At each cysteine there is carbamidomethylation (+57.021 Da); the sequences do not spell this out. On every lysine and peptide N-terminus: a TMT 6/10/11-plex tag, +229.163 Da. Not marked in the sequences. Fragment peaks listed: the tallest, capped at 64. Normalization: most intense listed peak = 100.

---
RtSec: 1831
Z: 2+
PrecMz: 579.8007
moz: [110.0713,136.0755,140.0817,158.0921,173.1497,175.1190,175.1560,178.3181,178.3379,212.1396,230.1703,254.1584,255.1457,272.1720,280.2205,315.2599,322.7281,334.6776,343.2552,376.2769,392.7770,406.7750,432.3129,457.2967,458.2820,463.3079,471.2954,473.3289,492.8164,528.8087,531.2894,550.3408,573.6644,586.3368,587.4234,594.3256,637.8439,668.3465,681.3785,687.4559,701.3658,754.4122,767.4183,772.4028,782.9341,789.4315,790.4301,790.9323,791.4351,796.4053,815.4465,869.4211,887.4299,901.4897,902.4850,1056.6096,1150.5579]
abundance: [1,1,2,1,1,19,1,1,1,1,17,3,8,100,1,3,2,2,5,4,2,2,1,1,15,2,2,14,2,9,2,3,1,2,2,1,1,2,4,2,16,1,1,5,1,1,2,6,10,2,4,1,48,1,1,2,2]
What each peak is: 272.1720 y2; 887.4299 b7; 175.1190 y1; 230.1703 intact tag; 701.3658 b5; 458.2820 b2; 255.1457 y2-NH3; 343.2552 b1; 772.4028 b6; 315.2599 a1; 586.3368 b4; 158.0921 y1-NH3; 869.4211 b7-H2O
Candidate: LDAGDADPR (confidence 0.99)
Chemical formula: C45[13C]4H80N13[15N]O18 | Monoisotopic mass: 1157.5880 Da | Precursor mass error: -1.0 ppm | Share of listed intensity explained: 69% | Bonds covered: 7 of 8 | Protein match: Mitotic interactor and substrate of PLK1 (MISP, Q8IVT2) | Position in protein: 126-134 | Organism: Homo sapiens | Order taken from the database: A3-G4

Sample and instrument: Sample species: Homo sapiens. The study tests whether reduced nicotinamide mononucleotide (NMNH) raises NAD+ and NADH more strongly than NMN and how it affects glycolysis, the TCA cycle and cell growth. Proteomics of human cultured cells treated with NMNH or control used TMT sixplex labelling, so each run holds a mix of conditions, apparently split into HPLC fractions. The sample: material: cultured cells. Proteolysis was carried out with trypsin. Note that the data were acquired on Orbitrap Fusion Lumos with HCD fragmentation.